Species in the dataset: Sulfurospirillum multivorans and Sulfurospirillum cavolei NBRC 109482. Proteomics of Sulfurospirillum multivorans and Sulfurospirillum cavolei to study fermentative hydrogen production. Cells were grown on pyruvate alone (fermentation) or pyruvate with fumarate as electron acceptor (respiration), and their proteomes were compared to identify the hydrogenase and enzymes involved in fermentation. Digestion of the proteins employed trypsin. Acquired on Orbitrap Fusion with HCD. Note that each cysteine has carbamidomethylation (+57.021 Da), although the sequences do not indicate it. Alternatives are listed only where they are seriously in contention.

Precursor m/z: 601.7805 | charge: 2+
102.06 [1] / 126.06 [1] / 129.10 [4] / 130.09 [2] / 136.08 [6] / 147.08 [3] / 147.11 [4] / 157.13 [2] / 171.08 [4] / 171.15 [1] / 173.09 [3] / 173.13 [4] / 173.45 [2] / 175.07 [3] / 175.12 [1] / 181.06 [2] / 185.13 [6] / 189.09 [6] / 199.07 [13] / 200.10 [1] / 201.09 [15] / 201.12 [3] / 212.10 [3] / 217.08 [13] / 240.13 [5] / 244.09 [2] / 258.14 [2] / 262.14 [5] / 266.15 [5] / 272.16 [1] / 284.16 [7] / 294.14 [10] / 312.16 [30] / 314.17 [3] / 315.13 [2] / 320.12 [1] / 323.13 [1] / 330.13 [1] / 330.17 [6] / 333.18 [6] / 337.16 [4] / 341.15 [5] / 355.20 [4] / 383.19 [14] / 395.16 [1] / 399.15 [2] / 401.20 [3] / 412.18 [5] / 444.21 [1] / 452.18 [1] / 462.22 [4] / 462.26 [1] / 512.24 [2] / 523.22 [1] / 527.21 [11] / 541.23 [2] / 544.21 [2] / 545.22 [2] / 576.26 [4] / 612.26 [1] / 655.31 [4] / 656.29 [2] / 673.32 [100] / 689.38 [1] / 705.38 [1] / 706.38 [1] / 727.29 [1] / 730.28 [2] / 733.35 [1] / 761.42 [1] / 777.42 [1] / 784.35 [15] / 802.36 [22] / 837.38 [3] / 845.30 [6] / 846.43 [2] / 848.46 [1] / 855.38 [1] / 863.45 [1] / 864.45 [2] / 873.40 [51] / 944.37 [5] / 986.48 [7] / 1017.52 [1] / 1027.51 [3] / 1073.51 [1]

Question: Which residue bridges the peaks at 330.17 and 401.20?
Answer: A difference of 71.03 is observed; it matches alanine (A), residue mass 71.04.

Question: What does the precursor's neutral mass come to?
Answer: A neutral mass of 1201.546 Da follows from (m/z − 1.00728) × 2.

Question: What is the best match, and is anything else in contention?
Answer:
1. ESIAEPNEADK (high)

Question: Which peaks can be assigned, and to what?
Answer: 147.11 y1, 262.14 y2, 333.18 y3, 462.22 y4, 576.26 y5, 673.32 y6, 337.16 y6²⁺, 802.36 y7, 873.40 y8, 986.48 y9, 1073.51 y10, 217.08 b2, 330.17 b3, 401.20 b4, 129.10 y1-H2O, 130.09 y1-NH3, 444.21 y4-H2O, 655.31 y6-H2O, 656.29 y6-NH3, 784.35 y7-H2O, 855.38 y8-H2O, 199.07 b2-H2O, 312.16 b3-H2O, 383.19 b4-H2O, 512.24 b5-H2O, 102.06 a1, 189.09 a2, 157.13 int IA-CO, 173.09 int AE-CO, 173.13 int SI-CO, 185.13 int IA, 201.09 int AE, 201.12 int SI, 212.10 int PN, 244.09 int NE, 272.16 int SIA, 314.17 int IAE, 315.13 int NEA, 323.13 int EPN-H2O, 341.15 int EPN, 412.18 int AEPN, 527.21 int PNEAD

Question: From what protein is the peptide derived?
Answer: HicB-like antitoxin of toxin-antitoxin system domain-containing protein (SMUL_0417, A0AA86ALH6, Sulfurospirillum multivorans), residues 68 to 78; it is shared, with other genes numbering 1.

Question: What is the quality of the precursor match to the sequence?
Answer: +0.2 ppm, based on a calculated m/z of 601.7804.

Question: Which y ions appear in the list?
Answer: y1, y2, y3, y4, y5, y6, y7, y8, y9 and y10.

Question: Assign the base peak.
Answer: m/z 673.32 represents y6, namely the last 6 residues (PNEADK), charge 1+.